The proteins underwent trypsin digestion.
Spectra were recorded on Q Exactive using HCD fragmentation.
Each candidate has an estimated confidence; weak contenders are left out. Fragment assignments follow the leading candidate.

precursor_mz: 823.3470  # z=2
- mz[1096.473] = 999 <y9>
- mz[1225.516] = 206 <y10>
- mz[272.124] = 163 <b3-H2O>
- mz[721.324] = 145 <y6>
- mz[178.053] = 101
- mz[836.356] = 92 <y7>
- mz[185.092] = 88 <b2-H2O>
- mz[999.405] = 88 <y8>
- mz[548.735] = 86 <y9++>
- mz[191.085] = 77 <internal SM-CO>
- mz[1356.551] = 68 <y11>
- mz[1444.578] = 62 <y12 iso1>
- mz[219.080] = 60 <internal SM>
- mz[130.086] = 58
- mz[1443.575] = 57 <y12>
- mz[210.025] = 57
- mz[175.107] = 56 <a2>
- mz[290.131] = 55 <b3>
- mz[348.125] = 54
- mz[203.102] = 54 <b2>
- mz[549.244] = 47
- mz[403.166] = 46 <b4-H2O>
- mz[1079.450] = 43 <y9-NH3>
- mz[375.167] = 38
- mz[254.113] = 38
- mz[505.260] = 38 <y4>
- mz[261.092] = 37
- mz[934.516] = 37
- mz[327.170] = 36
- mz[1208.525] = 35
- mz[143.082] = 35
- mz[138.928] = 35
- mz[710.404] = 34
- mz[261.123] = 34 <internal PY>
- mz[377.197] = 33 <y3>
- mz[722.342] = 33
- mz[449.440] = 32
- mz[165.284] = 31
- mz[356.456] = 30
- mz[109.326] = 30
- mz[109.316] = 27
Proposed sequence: TTSMEPYDSEQMAR - very high
PTMs: none
Mass error: +2.1 ppm
Explained intensity: 76%
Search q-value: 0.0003